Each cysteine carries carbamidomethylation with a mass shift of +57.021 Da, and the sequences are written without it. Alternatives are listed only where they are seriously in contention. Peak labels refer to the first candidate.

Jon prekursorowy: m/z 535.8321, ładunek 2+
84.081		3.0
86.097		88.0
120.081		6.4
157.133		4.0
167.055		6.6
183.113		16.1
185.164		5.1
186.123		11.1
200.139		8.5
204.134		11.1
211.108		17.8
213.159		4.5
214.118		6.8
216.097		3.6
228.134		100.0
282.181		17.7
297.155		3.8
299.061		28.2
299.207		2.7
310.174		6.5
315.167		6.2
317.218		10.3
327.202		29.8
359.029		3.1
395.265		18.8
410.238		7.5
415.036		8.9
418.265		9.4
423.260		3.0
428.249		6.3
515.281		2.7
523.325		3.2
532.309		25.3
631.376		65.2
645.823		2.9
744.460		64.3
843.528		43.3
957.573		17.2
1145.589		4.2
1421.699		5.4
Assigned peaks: 204.134 = y_2 +GK, 317.218 = y_3 +L, 418.265 = y_4 +T, 532.309 = y_5 +N, 631.376 = y_6 +V, 744.460 = y_7 +L, 843.528 = y_8 +V, 957.573 = y_9 +N, 228.134 = b_2 +LN, 327.202 = b_3 +V, 186.123 = y_2-18, 515.281 = y_5-17, 211.108 = b_2-17, 310.174 = b_3-17, 423.260 = b_4-17, 200.139 = a_2, 299.207 = a_3, 185.164 = int(VL-28), 213.159 = int(VL), 214.118 = int(NV), 216.097 = int(NT), 297.155 = int(VNT-18), 315.167 = int(VNT), 428.249 = int(LVNT), 84.081 = imm. K-17, 86.097 = imm. L/I
Proposed sequence: LNVLVNTLGK (prob. 99%)
Elemental formula: C48H87N13O14
Calculated mass: 1069.6495 Da
Intensity explained: 81%
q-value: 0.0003
Residues whose order the peaks leave open: G9-K10

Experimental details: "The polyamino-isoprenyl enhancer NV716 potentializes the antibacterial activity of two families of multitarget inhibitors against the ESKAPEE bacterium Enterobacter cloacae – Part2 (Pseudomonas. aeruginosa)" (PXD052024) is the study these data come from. Species: Pseudomonas aeruginosa BWHPSA046. Conditions of this sample: strain: PAO1; material: total cell lysate; extract: streptavidin enrichment of desthiobiotin-clicked proteins. Digestion enzyme: trypsin. The experiment used Q Exactive Plus as its mass spectrometer. Processing: isotope clusters collapsed and converted to charge 1; other peaks left as measured.